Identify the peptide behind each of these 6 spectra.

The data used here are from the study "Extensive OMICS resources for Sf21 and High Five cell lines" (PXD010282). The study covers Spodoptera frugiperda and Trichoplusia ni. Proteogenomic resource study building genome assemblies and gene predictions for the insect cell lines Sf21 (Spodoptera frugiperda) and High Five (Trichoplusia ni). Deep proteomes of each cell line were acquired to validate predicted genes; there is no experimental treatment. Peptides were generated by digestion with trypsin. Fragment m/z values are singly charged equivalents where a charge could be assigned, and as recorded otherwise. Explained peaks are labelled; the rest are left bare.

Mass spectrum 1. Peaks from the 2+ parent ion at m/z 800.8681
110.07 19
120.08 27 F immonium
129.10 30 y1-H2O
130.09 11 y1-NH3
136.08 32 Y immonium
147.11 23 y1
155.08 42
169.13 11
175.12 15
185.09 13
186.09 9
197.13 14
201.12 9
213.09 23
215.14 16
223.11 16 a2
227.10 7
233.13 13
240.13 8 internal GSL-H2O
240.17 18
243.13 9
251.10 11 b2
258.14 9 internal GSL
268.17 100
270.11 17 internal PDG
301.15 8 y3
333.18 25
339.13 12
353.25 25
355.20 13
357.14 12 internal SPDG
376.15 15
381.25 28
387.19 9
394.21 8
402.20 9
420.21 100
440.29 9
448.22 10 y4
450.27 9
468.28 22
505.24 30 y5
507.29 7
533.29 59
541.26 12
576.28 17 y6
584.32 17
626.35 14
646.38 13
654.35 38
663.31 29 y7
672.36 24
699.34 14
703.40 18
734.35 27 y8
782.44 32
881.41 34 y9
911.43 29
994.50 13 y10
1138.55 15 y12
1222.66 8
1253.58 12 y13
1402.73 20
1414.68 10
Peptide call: YSPDGSLFASAGFD[Dehydrated]GK [85%]
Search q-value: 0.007
Precursor neutral mass: 1599.722 Da

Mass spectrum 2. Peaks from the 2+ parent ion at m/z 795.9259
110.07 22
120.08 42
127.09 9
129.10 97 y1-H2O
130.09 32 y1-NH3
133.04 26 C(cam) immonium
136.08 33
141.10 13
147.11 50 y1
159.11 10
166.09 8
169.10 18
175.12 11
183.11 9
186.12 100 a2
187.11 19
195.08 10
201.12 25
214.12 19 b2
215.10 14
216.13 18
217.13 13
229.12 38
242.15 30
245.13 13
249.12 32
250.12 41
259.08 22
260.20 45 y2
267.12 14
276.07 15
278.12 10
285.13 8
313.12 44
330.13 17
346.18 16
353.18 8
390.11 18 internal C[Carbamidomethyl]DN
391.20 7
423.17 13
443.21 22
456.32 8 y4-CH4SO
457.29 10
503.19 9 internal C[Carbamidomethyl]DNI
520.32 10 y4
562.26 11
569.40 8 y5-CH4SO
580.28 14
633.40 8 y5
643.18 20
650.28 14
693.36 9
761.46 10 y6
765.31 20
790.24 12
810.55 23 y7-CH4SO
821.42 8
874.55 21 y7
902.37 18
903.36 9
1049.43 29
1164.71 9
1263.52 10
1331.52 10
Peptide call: NVC[Carbamidomethyl]DNILQLM[Oxidation]LLK isolated at M+1 [99%]
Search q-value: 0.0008
Precursor neutral mass: 1589.837 Da (M+1 peak)

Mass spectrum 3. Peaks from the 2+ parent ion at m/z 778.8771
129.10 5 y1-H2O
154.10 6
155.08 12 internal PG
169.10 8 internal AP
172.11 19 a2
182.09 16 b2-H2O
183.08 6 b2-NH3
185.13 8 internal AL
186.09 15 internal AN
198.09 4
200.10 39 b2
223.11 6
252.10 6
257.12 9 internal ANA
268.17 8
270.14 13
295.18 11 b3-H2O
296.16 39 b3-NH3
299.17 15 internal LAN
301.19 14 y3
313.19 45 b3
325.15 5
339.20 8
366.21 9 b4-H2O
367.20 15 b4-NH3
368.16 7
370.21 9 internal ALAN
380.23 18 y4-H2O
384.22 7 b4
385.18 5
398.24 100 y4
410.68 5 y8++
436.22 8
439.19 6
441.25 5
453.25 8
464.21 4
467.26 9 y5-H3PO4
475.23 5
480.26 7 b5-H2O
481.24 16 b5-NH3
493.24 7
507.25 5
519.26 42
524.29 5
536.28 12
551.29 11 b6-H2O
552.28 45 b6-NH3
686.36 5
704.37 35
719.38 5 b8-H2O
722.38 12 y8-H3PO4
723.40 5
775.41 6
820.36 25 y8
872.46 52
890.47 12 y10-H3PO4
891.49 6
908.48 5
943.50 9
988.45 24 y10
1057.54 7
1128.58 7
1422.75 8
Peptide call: QALANAPAPASS[Phospho]PPGK [95%] or QALANAPAPAS[Phospho]SPPGK [5%]
Localization is not certain.
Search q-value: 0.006
Precursor neutral mass: 1555.740 Da

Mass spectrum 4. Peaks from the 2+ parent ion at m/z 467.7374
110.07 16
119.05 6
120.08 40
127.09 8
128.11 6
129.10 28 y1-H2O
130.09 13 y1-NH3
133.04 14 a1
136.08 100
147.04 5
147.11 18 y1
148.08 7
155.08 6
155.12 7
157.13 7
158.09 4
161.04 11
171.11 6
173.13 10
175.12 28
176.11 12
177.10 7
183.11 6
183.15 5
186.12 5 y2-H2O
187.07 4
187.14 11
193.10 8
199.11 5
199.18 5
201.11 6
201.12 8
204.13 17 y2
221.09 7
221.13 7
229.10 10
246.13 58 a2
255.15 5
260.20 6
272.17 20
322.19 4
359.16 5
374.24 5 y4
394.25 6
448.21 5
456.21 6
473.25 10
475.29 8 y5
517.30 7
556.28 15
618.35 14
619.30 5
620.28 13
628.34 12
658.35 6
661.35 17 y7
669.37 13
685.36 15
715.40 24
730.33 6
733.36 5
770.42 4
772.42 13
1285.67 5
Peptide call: C[Carbamidomethyl]IGETGLGK [90%]
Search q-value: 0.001
Precursor neutral mass: 933.460 Da

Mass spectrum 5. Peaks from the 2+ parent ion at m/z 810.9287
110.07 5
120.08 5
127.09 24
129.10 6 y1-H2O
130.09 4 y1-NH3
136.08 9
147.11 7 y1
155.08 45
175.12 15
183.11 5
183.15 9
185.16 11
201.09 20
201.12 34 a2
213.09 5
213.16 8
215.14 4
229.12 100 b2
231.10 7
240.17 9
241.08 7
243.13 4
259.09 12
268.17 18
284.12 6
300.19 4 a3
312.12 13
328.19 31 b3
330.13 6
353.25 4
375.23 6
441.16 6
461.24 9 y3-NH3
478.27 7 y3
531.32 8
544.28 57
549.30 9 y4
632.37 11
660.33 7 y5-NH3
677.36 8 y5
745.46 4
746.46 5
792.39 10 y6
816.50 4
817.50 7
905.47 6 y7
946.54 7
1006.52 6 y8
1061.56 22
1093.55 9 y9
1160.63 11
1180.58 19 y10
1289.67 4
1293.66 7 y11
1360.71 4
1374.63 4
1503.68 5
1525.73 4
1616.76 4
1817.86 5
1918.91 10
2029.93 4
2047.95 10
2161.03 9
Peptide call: VEVLSSTLDQAW[Dioxidation]LK [90%]
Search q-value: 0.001
Precursor neutral mass: 1619.843 Da

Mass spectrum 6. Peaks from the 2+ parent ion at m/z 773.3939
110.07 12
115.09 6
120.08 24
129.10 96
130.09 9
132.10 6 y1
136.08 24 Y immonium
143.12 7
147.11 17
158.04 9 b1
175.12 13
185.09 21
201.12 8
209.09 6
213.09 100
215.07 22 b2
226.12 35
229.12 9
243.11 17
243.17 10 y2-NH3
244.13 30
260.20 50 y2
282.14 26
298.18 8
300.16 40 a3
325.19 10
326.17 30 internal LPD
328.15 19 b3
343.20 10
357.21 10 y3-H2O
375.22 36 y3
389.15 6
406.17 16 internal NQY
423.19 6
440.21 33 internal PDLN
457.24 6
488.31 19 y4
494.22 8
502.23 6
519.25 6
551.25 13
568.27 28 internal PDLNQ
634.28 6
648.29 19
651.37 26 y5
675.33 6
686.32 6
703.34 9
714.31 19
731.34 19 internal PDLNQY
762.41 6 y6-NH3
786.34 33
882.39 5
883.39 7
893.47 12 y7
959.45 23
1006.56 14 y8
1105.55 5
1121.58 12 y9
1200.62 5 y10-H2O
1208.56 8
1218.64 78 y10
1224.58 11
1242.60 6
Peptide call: [Formyl]-EGLPDLNQYLDKL [90%]
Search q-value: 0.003
Precursor neutral mass: 1544.773 Da